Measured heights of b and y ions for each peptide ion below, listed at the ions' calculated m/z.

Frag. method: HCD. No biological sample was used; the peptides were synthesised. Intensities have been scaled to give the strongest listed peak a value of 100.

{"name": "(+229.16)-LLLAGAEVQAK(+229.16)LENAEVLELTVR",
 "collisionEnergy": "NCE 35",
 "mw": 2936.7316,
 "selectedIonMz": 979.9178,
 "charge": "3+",
 "ms2": [[175.1190, 48, "y1"], [343.2543, 89, "b1"], [375.2350, 7, "y3"], [456.3383, 100, "b2"], [488.3191, 33, "y4"], [569.4224, 73, "b3"], [617.3617, 9, "y5"], [640.4595, 40, "b4"], [697.4810, 24, "b5"], [730.4457, 14, "y6"], [768.5181, 19, "b6"], [776.9950, 54, "b11^2+"], [829.5142, 26, "y7"], [833.5370, 31, "b12^2+"], [872.0143, 18, "y13^2+"], [897.5607, 49, "b7"], [898.0583, 34, "b13^2+"], [907.5329, 20, "y14^2+"], [955.0798, 20, "b14^2+"], [958.5568, 33, "y8"], [971.5622, 27, "y15^2+"], [990.5983, 17, "b15^2+"], [996.6291, 20, "b8"], [1021.0964, 24, "y16^2+"], [1029.5939, 22, "y9"], [1055.1196, 46, "b16^2+"], [1085.6177, 15, "y17^2+"], [1104.6538, 38, "b17^2+"], [1121.1362, 8, "y18^2+"], [1124.6876, 19, "b9"], [1143.6368, 37, "y10"], [1149.6470, 49, "y19^2+"], [1161.1959, 17, "b18^2+"], [1185.1655, 70, "y20^2+"], [1195.7247, 12, "b10"], [1225.7172, 28, "b19^2+"], [1241.7075, 60, "y21^2+"], [1272.6794, 35, "y11"], [1298.2496, 57, "y22^2+"], [1332.7831, 12, "b21^2+"], [1382.3173, 14, "b22^2+"], [1385.7634, 33, "y12"], [1814.0585, 9, "y14"]]}

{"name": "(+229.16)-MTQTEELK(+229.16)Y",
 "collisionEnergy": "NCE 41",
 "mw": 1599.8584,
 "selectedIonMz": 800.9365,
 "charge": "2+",
 "ms2": [[361.2107, 73, "b1"], [462.2584, 44, "b2"], [539.3391, 51, "y2"], [590.3170, 46, "b3"], [652.4232, 35, "y3"], [691.3646, 34, "b4"], [710.3995, 9, "b8^2+"], [781.4657, 24, "y4"], [820.4072, 63, "b5"], [910.5083, 14, "y5"], [949.4498, 100, "b6"], [1011.5560, 19, "y6"], [1062.5339, 31, "b7"], [1139.6146, 3, "y7"], [1240.6622, 14, "y8"]]}

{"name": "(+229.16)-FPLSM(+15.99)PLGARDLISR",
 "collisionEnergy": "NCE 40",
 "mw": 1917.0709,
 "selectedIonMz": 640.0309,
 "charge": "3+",
 "ms2": [[175.1190, 61, "y1"], [262.1510, 12, "y2"], [375.2350, 7, "y3"], [377.2386, 100, "b1"], [380.2272, 1, "y6^2+"], [415.7458, 3, "y7^2+"], [444.2565, 5, "y8^2+"], [474.2914, 9, "b2"], [488.3191, 53, "y4"], [500.7986, 1, "y9^2+"], [549.3250, 25, "y10^2+"], [587.3754, 29, "b3"], [603.3461, 16, "y5"], [674.4075, 40, "b4"], [715.8868, 4, "b11^2+"], [759.4471, 1, "y6"], [771.4271, 4, "y14^2+"], [772.4288, 1, "b12^2+"], [821.4429, 9, "b5"], [872.4869, 3, "b14^2+"], [887.5057, 3, "y8"], [1097.6426, 5, "y10"], [1541.8468, 1, "y14"]]}

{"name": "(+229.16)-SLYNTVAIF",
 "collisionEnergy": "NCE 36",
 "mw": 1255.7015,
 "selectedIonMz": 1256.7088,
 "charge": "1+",
 "ms2": [[317.2022, 54, "b1"], [430.2863, 67, "b2"], [593.3496, 52, "b3"], [707.3926, 92, "b4"], [808.4402, 100, "b5"], [907.5087, 52, "b6"], [978.5458, 43, "b7"], [1091.6299, 3, "b8"]]}